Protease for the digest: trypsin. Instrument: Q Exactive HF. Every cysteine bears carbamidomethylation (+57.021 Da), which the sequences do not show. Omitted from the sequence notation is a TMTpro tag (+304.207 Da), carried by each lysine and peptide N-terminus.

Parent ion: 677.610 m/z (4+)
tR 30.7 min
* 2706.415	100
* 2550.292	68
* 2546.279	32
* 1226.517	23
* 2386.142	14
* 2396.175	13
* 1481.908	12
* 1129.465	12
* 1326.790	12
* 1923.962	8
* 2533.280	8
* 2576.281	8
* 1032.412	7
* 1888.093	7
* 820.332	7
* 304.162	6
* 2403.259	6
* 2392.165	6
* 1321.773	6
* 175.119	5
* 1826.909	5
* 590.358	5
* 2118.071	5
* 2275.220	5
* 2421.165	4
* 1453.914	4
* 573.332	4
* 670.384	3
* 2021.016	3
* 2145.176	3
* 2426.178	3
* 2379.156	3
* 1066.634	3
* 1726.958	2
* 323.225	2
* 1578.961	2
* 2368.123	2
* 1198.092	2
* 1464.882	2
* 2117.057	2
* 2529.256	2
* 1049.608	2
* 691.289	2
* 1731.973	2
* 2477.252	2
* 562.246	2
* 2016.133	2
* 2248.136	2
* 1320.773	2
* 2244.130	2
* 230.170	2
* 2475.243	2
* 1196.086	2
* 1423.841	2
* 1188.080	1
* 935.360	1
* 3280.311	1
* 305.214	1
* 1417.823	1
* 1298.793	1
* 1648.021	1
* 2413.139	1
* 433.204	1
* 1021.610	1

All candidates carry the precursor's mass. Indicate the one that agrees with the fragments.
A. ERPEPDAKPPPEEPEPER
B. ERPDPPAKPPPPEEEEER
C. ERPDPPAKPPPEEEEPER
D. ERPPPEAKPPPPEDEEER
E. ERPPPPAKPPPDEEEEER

It is E, ERPPPPAKPPPDEEEEER.

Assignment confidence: 0.99
Matched peaks: 175.119 (y1), 304.162 (y2), 305.214 (intact tag), 433.204 (y3), 562.246 (y4), 573.332 (b2-NH3), 590.358 (b2), 670.384 (b3-NH3), 691.289 (y5), 820.332 (y6), 935.360 (y7), 1021.610 (a7), 1032.412 (y8), 1049.608 (b7), 1129.465 (y9), 1226.517 (y10), 1453.914 (a8), 1464.882 (b8-NH3), 1481.908 (b8), 1578.961 (b9), 1826.909 (y13), 1888.093 (b12), 1923.962 (y14), 2021.016 (y15), 2118.071 (y16), 2275.220 (b15)